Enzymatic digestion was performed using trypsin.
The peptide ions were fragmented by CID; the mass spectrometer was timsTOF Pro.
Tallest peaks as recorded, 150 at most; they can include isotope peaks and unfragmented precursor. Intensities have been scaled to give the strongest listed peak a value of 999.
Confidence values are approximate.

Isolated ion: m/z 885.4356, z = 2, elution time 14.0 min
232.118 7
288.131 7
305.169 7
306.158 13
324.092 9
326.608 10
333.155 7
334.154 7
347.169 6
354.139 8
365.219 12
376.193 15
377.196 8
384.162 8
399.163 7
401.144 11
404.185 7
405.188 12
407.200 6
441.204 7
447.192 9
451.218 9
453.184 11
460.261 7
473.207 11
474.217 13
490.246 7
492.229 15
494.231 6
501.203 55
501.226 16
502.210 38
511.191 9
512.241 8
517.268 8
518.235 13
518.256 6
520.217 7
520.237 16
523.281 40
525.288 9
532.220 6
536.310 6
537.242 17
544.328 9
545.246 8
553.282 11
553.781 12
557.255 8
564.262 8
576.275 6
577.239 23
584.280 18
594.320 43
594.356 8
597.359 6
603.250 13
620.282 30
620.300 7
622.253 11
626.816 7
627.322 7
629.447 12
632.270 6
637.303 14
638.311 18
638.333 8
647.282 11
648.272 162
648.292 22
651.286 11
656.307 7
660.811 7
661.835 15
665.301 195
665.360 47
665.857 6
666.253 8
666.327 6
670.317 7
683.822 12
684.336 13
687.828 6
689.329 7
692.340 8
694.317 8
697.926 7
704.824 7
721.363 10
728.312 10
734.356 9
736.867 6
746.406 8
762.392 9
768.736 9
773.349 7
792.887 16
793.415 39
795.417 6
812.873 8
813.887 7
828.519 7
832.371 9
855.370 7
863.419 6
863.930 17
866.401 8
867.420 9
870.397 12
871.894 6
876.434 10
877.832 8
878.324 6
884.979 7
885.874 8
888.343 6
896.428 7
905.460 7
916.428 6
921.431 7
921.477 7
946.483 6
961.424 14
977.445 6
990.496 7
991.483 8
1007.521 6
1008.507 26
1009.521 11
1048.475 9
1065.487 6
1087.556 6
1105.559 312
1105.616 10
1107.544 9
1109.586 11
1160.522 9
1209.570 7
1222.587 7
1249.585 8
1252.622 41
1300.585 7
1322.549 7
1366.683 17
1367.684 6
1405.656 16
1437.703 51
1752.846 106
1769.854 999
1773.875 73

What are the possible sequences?
GAGFANFPSQQAASAFAK
Confidence in the match: confident
Alternative assignments: n/a

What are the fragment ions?
333.155 b4, 347.169 int(AGFA), 365.219 y3, 376.193 a5, 377.196 a5 isotope, 404.185 b5, 441.204 int(PSQQ), 501.203 b6-NH3, 502.210 b6-NH3 isotope, 512.241 int(PSQQA), 518.235 b6, 523.281 y5, 553.282 y11++, 553.781 y11++ isotope, 594.320 y6, 626.816 y12++, 627.322 y12++ isotope, 637.303 a7, 647.282 b7-H2O, 648.272 b7-NH3, 665.301 b7, 665.360 y7, 792.887 y15++, 793.415 y8, 832.371 b9-NH3, 876.434 precursor-H2O++, 921.477 y9, 977.445 b10, 990.496 y10-H2O, 991.483 y10-NH3, 1008.507 y10, 1087.556 y11-H2O, 1105.559 y11, 1252.622 y12, 1366.683 y13, 1367.684 y13 isotope, 1405.656 b15, 1437.703 y14, 1769.854 precursor

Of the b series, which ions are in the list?
b4, b5, b6, b7, b10 and b15.